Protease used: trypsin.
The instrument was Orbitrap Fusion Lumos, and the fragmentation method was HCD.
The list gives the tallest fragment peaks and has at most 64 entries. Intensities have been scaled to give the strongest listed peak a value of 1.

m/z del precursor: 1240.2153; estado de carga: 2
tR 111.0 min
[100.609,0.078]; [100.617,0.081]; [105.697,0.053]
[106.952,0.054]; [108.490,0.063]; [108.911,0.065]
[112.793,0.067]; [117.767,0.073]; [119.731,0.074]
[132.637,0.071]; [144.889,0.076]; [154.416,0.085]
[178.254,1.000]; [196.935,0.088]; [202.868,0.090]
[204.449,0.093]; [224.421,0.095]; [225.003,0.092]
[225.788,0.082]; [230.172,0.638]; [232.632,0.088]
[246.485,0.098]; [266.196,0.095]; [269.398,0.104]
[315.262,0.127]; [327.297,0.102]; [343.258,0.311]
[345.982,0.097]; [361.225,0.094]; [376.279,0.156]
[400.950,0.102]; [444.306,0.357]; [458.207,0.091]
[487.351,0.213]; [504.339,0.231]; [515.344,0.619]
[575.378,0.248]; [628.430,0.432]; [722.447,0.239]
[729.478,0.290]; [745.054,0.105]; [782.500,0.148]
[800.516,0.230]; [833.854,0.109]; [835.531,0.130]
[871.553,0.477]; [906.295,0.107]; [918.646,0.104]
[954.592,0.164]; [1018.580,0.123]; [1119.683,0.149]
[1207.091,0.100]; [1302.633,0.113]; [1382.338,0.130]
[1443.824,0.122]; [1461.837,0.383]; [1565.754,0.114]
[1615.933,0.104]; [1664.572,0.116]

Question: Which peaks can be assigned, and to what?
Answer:
376.279,y1
504.339,y2
575.378,y3
722.447,y4
835.531,y5
1119.683,y8
1461.837,y12
343.258,b1
444.306,b2
515.344,b3
628.430,b4
729.478,b5
800.516,b6
871.553,b7
1443.824,y12-H2O
782.500,b6-H2O
954.592,b8-CH4SO
315.262,a1
487.351,a3
230.172,tag ion

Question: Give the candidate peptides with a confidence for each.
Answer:
1) (+229.16)-ITAITAAM(+15.99)PSGTGLNLFAQK(+229.16), 0.99

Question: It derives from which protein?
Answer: 1-deoxy-D-xylulose-5-phosphate synthase (dxs, B8FQ45), residues 335 to 354.

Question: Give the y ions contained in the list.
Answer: y1, y2, y3, y4, y5, y8 and y12.

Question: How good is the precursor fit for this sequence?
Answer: m/z calculated: 1240.2034. Resulting error: +9.6 ppm.